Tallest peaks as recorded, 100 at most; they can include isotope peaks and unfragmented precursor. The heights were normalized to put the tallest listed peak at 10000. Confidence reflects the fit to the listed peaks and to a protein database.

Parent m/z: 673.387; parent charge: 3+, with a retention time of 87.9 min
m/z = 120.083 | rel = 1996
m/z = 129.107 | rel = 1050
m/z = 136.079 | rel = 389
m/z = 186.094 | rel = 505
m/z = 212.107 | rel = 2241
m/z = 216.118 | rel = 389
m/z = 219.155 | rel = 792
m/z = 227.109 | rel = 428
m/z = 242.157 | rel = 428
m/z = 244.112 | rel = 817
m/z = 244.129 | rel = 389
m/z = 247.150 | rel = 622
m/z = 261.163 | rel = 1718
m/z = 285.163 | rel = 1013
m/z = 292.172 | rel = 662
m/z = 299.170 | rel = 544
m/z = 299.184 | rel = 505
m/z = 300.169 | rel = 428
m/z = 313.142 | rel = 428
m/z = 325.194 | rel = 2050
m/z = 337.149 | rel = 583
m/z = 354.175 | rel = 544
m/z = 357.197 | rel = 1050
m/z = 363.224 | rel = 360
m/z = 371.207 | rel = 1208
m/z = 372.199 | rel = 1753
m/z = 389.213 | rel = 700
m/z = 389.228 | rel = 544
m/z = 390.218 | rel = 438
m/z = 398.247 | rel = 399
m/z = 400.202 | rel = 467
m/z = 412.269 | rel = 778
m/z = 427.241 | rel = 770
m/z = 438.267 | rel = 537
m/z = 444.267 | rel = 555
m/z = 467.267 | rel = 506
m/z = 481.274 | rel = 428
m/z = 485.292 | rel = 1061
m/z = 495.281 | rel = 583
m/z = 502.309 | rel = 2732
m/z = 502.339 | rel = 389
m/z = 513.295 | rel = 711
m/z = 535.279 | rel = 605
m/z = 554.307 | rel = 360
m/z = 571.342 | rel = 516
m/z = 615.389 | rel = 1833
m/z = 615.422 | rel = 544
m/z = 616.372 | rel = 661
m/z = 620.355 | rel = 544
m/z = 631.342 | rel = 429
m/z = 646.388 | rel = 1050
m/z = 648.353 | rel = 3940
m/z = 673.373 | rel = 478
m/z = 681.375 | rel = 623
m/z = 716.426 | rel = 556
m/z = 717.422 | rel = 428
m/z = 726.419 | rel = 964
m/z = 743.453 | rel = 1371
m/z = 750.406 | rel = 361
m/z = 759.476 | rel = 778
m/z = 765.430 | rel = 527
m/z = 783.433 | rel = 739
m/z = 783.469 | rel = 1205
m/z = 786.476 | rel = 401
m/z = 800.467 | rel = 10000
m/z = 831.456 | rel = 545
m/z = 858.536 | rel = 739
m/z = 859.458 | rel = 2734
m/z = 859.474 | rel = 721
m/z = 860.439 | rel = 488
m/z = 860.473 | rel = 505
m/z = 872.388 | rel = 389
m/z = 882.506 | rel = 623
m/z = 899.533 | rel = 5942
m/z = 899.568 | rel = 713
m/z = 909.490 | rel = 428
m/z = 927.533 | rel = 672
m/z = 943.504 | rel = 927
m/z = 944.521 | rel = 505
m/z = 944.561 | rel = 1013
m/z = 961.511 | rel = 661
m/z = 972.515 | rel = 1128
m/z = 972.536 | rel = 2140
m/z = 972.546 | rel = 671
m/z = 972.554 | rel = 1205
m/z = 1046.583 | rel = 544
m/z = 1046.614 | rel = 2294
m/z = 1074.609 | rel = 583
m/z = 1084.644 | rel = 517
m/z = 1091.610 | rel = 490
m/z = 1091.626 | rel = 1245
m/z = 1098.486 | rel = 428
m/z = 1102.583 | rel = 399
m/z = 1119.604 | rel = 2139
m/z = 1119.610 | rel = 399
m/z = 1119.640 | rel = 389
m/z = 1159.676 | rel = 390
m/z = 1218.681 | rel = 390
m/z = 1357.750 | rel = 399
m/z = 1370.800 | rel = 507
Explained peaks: 389.213: y3 +QNK, 502.309: y4 +L, 615.389: y5 +L, 743.453: y6 +Q, 800.467: y7 +G, 899.533: y8 +V, 1046.614: y9 +F, 1159.676: y10 +L, 1370.800: y12 +PN, 292.172: b2 +YK, 535.279: b4 +GW, 648.353: b5 +L, 859.458: b7 +PN, 972.536: b8 +L, 1119.604: b9 +F, 1218.681: b10 +V, 244.129: y2-NH3, 371.207: y3-H2O, 726.419: y6-NH3, 783.433: y7-NH3, 882.506: y8-NH3, 1102.583: b9-NH3, 750.406: b13-NH3 2+, 620.355: a5, 831.456: a7, 1091.610: a9, 244.112: int(GW), 261.163: int(LF), 357.197: int(GWL), 485.292: int(KGWL), 120.083: immonium F, 136.079: immonium Y
Plausible peptides:
- YKGWLPNLFVGQLLQNK - very strong
Mods: none
Formula: C97H148N24O23
Calculated mass: 2017.1149 Da
Intensity explained: 53%
Backbone bonds with an ion: 11 of 16
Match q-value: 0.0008

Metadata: Source organism: Chlamydomonas reinhardtii. The study develops a chemical proteomic method that uses the thiol-specific probe N-propargylmaleimide to label reactive cysteines and quantify site-specific cysteine reactivity. The material is wild-type Chlamydomonas reinhardtii cells grown to mid-log phase. Recorded for this sample: strain: CC-2895 6145c mt-; genotype: wild type; material: cells; medium: Tris-acetate-phosphate (TAP); time: mid-log phase; treatment: N-propargylmaleimide labelling. The proteins were cleaved with trypsin. MS instrument: TripleTOF 5600.